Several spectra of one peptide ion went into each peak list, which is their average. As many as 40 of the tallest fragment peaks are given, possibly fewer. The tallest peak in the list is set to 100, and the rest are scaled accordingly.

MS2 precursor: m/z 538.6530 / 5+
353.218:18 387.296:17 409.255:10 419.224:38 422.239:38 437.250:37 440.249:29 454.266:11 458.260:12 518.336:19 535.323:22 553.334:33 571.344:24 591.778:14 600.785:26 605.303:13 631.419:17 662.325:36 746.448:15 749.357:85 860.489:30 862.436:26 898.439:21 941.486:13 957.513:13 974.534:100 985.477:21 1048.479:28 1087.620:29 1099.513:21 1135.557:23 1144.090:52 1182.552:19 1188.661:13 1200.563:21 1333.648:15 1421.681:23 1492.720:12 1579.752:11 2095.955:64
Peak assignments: 353.218 = b(4)-H2O; 419.224 = y(4); 440.249 = b(5)-H2O; 458.260 = b(5); 553.334 = b(6)-H2O; 571.344 = b(6); 605.303 = y(5); 662.325 = y(6); 749.357 = y(7); 862.436 = y(8); 957.513 = y(9)-H2O; 1135.557 = y(10); 1421.681 = y(13); 1492.720 = y(14); 1579.752 = y(15)
Peptide matches:
* VASISLPTS[Phospho]CASAGTQC[Carbamidomethyl]LISGWGNTK (prob. 45%)
* VASISLPT[Phospho]SCASAGTQC[Carbamidomethyl]LISGWGNTK (prob. 35%)
* VASISLPTSCAS[Phospho]AGTQC[Carbamidomethyl]LISGWGNTK (prob. 5%)
* something else (prob. 15%)

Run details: Source species: Escherichia coli. Peptides were fragmented with HCD.